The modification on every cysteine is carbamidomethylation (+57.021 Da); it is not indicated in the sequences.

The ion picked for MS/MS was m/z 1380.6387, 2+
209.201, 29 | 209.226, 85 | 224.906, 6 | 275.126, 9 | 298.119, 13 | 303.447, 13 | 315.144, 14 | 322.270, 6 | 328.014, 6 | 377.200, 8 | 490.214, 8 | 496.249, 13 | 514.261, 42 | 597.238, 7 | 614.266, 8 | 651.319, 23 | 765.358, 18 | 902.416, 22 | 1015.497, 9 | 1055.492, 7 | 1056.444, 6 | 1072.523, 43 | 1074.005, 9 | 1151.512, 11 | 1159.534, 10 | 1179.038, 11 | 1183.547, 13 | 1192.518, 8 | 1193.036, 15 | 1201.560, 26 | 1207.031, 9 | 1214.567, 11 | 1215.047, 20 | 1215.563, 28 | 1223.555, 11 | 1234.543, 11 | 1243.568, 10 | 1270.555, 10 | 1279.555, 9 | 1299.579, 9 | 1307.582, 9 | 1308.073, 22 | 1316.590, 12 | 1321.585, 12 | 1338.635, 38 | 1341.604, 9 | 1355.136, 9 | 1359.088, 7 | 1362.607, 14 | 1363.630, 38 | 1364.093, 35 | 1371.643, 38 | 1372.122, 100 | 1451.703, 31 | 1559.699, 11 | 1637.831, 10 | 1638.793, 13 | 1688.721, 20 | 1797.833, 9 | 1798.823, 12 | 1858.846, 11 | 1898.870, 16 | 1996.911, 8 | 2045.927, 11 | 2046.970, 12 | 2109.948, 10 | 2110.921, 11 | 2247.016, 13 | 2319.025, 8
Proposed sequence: WQQGNTFTCSVLHEGLHNHHTEK (prob. 99%)
PTMs: only the fixed ones | Calculated monoisotopic mass: 2759.2623 Da | Precursor error: +0.2 ppm | Share of listed intensity explained: 67% | Bond coverage: 18 of 22 | Observed mass: 2759.263 Da
Annotation:
275.126 HH internal
298.119 b2-NH3
315.144 b2
377.200 y3
490.214 NHHT internal
496.249 y4-H2O
514.261 y4
597.238 b5-NH3
614.266 b5
651.319 y5
765.358 y6
902.416 y7
1015.497 y8
1055.492 b18++
1072.523 y9
1074.005 y18++
1159.534 y20++
1183.547 y10-H2O
1192.518 b20++
1193.036 b20++ 13C
1201.560 y10
1214.567 y21-H2O++
1215.047 y21-NH3++
1215.563 y21-NH3++ 13C
1223.555 y21++
1234.543 b21-NH3++
1307.582 b22++
1308.073 b22++ 13C
1321.585 y11-NH3
1338.635 y11
1371.643 parent-H2O++
1372.122 parent-NH3++
1451.703 y12
1559.699 b13
1637.831 y14
1688.721 b14
1797.833 y15
1798.823 y15 13C
1858.846 b16
1898.870 y16
2045.927 y17
2109.948 b18
2110.921 b18 13C
2247.016 b19

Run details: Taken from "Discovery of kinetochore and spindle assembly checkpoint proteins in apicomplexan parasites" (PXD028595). Source species: Plasmodium berghei anka. Conditions of this sample: strain: ANKA; extract: immunoprecipitation (on-bead digest). Instrument: Q Exactive HF.